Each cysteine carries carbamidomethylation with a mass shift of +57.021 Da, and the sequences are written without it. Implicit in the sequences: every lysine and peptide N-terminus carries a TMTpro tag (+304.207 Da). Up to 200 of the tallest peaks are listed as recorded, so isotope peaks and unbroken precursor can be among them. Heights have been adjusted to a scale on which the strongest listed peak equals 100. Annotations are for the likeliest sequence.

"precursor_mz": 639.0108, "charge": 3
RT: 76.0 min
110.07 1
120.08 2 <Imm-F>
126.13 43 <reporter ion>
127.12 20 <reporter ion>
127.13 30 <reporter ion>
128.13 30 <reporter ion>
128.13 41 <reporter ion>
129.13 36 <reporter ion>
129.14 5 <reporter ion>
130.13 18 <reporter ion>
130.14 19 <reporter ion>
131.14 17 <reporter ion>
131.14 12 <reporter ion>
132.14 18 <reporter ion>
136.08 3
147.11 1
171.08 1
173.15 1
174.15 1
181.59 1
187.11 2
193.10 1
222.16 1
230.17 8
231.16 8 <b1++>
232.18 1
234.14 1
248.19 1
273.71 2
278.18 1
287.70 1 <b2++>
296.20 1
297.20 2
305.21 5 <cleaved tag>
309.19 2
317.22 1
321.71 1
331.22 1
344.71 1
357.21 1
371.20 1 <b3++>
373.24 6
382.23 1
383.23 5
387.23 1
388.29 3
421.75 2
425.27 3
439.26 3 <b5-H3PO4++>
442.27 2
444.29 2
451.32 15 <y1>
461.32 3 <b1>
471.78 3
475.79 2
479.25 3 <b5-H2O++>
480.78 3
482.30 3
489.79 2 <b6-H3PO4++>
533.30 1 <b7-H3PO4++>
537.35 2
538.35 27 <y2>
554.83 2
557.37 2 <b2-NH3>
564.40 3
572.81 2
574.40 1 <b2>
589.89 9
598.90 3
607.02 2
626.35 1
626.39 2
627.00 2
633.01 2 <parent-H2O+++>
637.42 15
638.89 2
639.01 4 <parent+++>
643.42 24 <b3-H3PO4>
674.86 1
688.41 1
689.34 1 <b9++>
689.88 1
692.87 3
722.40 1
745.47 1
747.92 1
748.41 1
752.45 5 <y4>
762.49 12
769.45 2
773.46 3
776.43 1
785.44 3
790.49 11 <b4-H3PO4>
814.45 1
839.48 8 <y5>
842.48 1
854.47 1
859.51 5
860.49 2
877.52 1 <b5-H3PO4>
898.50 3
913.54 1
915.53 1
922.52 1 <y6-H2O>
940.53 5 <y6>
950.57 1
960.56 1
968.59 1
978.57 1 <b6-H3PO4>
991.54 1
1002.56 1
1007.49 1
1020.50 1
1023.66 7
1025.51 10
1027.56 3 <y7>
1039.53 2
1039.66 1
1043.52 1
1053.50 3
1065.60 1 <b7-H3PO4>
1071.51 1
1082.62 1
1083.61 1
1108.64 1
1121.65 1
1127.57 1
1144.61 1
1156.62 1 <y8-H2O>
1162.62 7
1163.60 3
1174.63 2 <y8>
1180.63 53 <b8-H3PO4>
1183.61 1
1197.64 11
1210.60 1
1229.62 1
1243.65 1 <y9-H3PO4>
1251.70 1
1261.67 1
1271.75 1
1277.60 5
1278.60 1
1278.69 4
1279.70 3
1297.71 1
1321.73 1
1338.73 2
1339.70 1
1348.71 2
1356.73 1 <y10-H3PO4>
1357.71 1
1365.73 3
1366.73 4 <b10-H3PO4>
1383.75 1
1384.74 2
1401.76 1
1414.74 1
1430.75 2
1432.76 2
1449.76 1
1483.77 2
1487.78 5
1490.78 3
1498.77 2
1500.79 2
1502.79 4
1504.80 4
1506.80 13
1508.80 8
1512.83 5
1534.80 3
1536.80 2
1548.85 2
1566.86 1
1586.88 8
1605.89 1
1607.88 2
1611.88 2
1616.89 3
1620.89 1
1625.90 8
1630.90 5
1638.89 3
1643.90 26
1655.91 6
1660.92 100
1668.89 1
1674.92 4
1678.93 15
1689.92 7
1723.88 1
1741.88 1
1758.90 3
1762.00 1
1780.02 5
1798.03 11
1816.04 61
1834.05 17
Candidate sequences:
#1 RIS[Phospho]FSTSDVSK | confident, 98%
Mods: phosphorylation on S3; Chemical formula: C68[13C]14H138N17[15N]4O28P; Intensity explained: 45%; Backbone bonds with an ion: 9 of 10; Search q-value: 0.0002; Taxon: Mus musculus; Observed mass: 1914.011 Da; Order not fixed by the main ion series: D8-V9

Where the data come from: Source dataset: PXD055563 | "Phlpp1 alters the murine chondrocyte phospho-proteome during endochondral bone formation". Organism: Mus musculus. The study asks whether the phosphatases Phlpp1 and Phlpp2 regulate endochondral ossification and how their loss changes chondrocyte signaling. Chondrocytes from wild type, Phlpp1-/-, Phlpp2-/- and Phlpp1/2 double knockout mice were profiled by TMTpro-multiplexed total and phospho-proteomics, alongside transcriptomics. Experimental condition: material: chondrocytes; extract: phosphopeptide enriched (Fe-NTA); fraction: 04. Enzyme: trypsin. Acquisition instrument: Orbitrap Fusion Lumos.